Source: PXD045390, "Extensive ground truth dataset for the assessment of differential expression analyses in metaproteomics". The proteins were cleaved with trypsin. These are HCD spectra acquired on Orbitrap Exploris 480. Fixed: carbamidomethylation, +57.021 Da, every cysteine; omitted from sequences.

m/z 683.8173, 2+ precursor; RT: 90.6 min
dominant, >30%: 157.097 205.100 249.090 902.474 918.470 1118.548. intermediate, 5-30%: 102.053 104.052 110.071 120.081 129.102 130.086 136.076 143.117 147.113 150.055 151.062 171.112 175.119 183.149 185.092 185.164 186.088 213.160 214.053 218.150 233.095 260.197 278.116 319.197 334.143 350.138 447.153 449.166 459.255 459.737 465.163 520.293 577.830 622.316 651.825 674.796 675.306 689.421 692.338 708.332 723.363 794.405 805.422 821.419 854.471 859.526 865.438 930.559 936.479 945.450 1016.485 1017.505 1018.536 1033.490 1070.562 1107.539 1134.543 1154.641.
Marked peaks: y1 +R at 175.119, y4 +MLT at 520.293, y6 +GD at 692.338, y7 +L at 805.422, y8 +P at 902.474, y9 +D at 1017.505, y10 +T at 1118.548, b2 +TM[Oxidation] at 249.090, b3 +T at 350.138, b4 +D at 465.163, b6 +PL at 675.306, b2-CH4SO at 185.092, b4-H2O at 447.153, precursor-CH4SO(2+) at 651.825, imm. M at 104.052
Top hit: TM[Oxidation]TDPLGDMLTR
Certainty: secure, 98%
Modified residues: oxidation on M2 | Theoretical neutral mass: 1365.6268 Da | Error: -5.0 ppm | Matched intensity: 32% | Backbone bonds with an ion: 7 of 11 | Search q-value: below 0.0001 | Residues whose order the peaks leave open: T1-M2, G7-D8, M9-T11
Likely also present: VAVSTDGTVDAVAAATYPASGK, 3+, precursor 684.35. Ions: y1 at 147.113, b2 at 171.112, y5 at 459.255, y6 at 622.316, y7 at 723.363, y8 at 794.405, y9 at 865.438, y10 at 936.479, b10 at 945.450, b11 at 1016.485